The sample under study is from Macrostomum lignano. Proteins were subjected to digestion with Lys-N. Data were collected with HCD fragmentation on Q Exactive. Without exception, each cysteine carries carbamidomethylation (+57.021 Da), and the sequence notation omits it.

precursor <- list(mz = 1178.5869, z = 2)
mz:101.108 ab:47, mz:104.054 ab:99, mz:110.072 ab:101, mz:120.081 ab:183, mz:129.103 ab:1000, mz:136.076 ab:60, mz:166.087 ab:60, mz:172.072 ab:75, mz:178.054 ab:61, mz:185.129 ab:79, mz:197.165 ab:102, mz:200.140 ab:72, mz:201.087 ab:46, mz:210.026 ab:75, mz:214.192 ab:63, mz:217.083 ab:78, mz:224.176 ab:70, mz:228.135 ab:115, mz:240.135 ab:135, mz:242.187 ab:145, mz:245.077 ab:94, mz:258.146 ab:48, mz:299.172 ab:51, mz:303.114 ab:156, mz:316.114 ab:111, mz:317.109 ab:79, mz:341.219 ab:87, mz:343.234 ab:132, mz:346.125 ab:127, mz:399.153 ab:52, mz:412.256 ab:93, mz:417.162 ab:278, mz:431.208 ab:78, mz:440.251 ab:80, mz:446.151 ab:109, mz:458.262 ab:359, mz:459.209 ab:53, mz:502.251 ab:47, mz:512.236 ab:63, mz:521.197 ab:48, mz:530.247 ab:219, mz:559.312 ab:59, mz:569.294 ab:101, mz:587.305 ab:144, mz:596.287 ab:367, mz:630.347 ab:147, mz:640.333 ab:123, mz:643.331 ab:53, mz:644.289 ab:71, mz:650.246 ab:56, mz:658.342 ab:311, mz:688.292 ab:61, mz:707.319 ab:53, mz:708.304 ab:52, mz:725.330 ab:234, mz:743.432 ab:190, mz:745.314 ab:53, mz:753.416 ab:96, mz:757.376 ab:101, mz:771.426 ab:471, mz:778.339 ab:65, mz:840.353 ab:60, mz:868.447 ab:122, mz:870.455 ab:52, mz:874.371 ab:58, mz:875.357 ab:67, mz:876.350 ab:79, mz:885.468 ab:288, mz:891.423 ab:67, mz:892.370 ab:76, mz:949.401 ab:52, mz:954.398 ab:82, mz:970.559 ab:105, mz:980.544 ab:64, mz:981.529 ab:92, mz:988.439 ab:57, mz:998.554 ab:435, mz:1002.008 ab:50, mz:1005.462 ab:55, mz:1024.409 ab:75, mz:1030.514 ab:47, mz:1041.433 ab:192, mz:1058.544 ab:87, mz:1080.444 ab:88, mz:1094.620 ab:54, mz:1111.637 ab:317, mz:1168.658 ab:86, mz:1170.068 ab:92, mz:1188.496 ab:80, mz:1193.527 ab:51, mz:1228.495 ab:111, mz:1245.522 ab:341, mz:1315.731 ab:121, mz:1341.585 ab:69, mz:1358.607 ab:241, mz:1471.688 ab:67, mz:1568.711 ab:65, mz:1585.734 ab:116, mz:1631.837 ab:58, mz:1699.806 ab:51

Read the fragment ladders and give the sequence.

Precursor m/z = 1178.5869, charge = 2+, neutral mass = 2355.159 Da.

The y series goes from the C-terminus, and its starting value is water plus a proton (19.018):
y1 166.087: +147.069 = F
y ion 596.287: +430.200 = a stretch that the mass alone does not identify
y ion 725.330: +129.043 = E
y ion 840.353: +115.023 = D
y ion 954.398: +114.045 = N
y ion 1041.433: +87.035 = S
y ion 1188.496: +147.063 = F
y ion 1245.522: +57.026 = G
y ion 1358.607: +113.085 = L/I
y ion 1471.688: +113.081 = L/I
y ion 1585.734: +114.046 = N
Remaining mass between the last y ion and MH+: 770.43 = a stretch that the mass alone does not identify

b ladder from the N-terminus, baseline proton = 1.007:
b2 242.187: +241.180 = tentatively K + L/I, order unknown
b3 343.234: +101.047 = T
b4 458.262: +115.028 = D
b5 587.305: +129.043 = E
b6 658.342: +71.037 = A
b7 771.426: +113.084 = L/I
b8 885.468: +114.042 = N
b9 998.554: +113.086 = L/I
b10 1111.637: +113.083 = L/I
b11 1168.658: +57.021 = G
b12 1315.731: +147.073 = F
b ion 1631.837: +316.106 = a stretch that the mass alone does not identify

That gives [241.180 Da]TDEALNLLGFSNDE[430.200 Da]F; these steps do not settle the rest. Leu and Ile weigh the same, so both are written L.

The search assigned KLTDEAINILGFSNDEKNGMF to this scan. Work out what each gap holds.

KL accounts for the 241.180 gap (calc. 241.179).
KNGM accounts for the 430.200 gap (calc. 430.200).
Whole peptide: calculated 2355.142 Da, measured 2355.159.

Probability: 0.99
Fragment assignments:
771.426  b7+
998.554  b9+
596.287  y5+
458.262  b4+
1245.522  y11+
1111.637  b10+
658.342  b6+
885.468  b8+
417.162  int(TDEA)
1358.607  y12+
725.330  y6+
1041.433  y9+
743.432  a7+
120.081  immonium F
303.114  int(NGM)
630.347  a6+
242.187  b2+
587.305  b5+
240.135  int(EK-H2O)
343.234  b3+
346.125  int(TDE)
640.333  b6-H2O+
868.447  b8-NH3+
1315.731  b12+
1585.734  y14+
228.135  int(IN)
316.114  int(DEA)
1228.495  y11-NH3+
446.151  int(SNDE)
970.559  a9+
569.294  b5-H2O+
104.054  immonium M
753.416  b7-H2O+
245.077  int(DE)
412.256  int(AINI)
1170.068  prec-NH3++
981.529  b9-NH3+
341.219  int(INI)
1168.658  b11+
954.398  y8+
1188.496  y10+
440.251  b4-H2O+
185.129  int(AI)
317.109  int(SND)
431.208  int(KNGM)
217.083  int(TD)
1024.409  y9-NH3+
172.072  int(NG)
200.140  int(IN-CO)
224.176  b2-H2O+
1341.585  y12-NH3+
1471.688  y13+
1568.711  y14-NH3+
980.544  b9-H2O+
214.192  a2+
166.087  y1+
840.353  y7+
559.312  a5+
1631.837  b15+
1094.620  b10-NH3+
459.209  int(LTDE)
707.319  y6-H2O+
708.304  y6-NH3+
299.172  int(AIN)
1002.008  b18++
258.146  int(EK)
1030.514  b19++
101.108  a1+
201.087  int(EA)